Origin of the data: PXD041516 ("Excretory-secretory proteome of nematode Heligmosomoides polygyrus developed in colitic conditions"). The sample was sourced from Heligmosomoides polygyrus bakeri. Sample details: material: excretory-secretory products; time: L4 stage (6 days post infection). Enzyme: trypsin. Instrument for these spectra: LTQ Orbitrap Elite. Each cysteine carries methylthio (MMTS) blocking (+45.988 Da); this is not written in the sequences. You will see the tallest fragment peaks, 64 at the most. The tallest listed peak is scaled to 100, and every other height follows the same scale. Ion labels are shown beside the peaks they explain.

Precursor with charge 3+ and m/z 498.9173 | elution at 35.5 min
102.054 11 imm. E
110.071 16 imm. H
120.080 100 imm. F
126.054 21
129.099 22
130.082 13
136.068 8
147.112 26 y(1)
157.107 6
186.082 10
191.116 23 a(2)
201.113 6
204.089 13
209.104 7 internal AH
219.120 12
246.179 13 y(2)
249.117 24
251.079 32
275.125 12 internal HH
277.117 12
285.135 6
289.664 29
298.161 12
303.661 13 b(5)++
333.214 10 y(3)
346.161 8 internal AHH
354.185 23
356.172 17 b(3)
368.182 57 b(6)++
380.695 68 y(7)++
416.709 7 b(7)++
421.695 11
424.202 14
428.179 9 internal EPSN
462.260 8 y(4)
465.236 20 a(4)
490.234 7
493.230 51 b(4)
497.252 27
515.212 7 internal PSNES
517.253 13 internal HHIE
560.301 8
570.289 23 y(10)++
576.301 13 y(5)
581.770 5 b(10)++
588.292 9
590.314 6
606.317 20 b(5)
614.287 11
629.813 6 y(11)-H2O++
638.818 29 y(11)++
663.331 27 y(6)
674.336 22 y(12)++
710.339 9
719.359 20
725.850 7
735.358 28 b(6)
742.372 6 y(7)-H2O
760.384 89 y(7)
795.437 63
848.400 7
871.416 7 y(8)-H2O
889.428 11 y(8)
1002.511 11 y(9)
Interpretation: FAHHIEPSNESVK 0.99
Mods: none; Chemical formula: C66H99N19O21; Theoretical neutral mass: 1493.7263 Da; Cleavages seen: 12 of 12; Residues the ladder does not order: none